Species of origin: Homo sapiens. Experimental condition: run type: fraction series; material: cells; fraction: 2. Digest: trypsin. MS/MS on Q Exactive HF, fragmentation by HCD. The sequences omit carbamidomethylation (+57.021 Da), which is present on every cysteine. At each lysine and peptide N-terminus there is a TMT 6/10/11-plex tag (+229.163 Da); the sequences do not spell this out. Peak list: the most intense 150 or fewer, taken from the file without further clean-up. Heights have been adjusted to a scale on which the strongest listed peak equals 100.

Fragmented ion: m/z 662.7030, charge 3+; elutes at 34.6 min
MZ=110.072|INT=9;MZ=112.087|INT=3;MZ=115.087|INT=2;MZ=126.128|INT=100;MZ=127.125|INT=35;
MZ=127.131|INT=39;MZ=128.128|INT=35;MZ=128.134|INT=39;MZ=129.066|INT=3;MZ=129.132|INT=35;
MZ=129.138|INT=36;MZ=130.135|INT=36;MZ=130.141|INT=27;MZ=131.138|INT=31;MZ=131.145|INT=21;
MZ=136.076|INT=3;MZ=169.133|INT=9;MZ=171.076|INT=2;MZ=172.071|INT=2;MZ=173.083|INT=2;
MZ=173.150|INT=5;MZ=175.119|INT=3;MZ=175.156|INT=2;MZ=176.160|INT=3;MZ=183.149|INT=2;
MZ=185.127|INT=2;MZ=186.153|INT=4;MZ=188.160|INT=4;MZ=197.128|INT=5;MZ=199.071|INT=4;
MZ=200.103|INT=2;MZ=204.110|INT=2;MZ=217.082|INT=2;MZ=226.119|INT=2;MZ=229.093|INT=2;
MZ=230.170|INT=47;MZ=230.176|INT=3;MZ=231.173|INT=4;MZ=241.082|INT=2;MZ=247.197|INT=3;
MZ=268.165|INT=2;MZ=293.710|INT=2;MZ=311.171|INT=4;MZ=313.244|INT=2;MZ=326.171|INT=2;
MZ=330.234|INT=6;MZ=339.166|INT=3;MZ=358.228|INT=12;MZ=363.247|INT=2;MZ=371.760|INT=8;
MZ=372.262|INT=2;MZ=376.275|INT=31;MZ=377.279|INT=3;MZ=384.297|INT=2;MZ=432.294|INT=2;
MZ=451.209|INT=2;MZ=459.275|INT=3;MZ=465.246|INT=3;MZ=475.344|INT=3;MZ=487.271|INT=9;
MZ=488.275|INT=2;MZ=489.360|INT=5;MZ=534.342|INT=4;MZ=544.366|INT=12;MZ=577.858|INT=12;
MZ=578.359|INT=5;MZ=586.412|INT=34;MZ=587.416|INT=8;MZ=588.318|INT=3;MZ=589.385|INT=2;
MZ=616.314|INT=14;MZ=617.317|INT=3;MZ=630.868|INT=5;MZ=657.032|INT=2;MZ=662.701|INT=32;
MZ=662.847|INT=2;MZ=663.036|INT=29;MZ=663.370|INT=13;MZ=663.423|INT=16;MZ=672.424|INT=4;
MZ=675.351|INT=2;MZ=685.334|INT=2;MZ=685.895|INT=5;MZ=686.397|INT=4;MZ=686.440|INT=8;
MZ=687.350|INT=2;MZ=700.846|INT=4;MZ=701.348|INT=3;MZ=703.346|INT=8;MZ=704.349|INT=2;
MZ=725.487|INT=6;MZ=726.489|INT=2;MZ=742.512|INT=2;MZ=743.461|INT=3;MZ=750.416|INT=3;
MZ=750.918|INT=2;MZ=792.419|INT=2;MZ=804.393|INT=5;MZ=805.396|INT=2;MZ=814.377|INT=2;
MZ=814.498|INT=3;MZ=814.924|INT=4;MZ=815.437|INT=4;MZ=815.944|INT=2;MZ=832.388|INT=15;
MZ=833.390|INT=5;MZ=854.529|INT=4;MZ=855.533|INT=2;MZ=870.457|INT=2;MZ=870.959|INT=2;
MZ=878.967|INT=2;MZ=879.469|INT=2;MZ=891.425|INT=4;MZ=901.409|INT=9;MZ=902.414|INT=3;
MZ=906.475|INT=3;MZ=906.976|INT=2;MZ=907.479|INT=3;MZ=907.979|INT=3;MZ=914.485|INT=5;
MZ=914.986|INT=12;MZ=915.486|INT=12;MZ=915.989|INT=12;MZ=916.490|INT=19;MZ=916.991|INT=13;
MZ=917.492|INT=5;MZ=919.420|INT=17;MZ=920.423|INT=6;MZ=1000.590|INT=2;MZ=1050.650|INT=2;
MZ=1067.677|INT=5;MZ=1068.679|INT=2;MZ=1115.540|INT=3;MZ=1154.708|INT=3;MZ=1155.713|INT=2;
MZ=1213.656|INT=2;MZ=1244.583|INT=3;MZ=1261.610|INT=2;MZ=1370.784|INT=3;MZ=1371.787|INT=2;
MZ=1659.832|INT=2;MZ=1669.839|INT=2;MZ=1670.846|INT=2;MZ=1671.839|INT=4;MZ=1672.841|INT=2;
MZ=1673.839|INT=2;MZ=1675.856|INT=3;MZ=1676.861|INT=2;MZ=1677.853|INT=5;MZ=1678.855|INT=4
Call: QEESESPVERPLK
ID confidence: 99%
Mods: only the fixed ones; Molecular formula: C80[13C]8H146N20[15N]2O29; Calculated monoisotopic mass: 1985.0835 Da; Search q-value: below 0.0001
Matched peaks: 112.087 = R-NH3 immonium | 126.128 = reporter ion | 127.125 = reporter ion | 127.131 = reporter ion | 128.128 = reporter ion | 128.134 = reporter ion | 129.132 = reporter ion | 129.138 = reporter ion | 130.135 = reporter ion | 130.141 = reporter ion | 131.138 = reporter ion | 131.145 = reporter ion | 169.133 = int PV-CO | 197.128 = int PV | 199.071 = int ES-H2O | 217.082 = int ES | 230.170 = intact tag | 231.173 = intact tag iso1 | 293.710 = y3^2+ | 326.171 = int PVE | 330.234 = a1 | 358.228 = b1 | 363.247 = y4-NH3^2+ | 371.760 = y4^2+ | 372.262 = y4^2+ iso1 | 376.275 = y1 | 377.279 = y1 iso1 | 459.275 = a2 | 487.271 = b2 | 488.275 = b2 iso1 | 489.360 = y2 | 534.342 = y7^2+ | 577.858 = y8^2+ | 578.359 = y8^2+ iso1 | 586.412 = y3 | 587.416 = y3 iso1 | 588.318 = a3 | 616.314 = b3 | 617.317 = b3 iso1 | 662.701 = precursor^3+ | 663.036 = precursor^3+ iso1 | 663.370 = precursor^3+ iso2 | 675.351 = a4 | 685.334 = b4-H2O | 685.895 = y10^2+ | 686.397 = y10^2+ iso1 | 700.846 = b10^2+ | 701.348 = b10^2+ iso1 | 703.346 = b4 | 704.349 = b4 iso1 | 725.487 = y4-NH3 | 726.489 = y4-NH3 iso1 | 742.512 = y4 | 750.416 = y11^2+ | 750.918 = y11^2+ iso1 | 804.393 = a5 | 805.396 = a5 iso1 | 814.377 = b5-H2O | 832.388 = b5 | 833.390 = b5 iso1 | 854.529 = y5-NH3 | 855.533 = y5-NH3 iso1 | 891.425 = a6 | 901.409 = b6-H2O | 902.414 = b6-H2O iso1 | 919.420 = b6 | 920.423 = b6 iso1 | 1050.650 = y7-NH3 | 1067.677 = y7 | 1068.679 = y7 iso1 | 1115.540 = b8 | 1154.708 = y8 | 1155.713 = y8 iso1 | 1244.583 = b9 | 1370.784 = y10 | 1371.787 = y10 iso1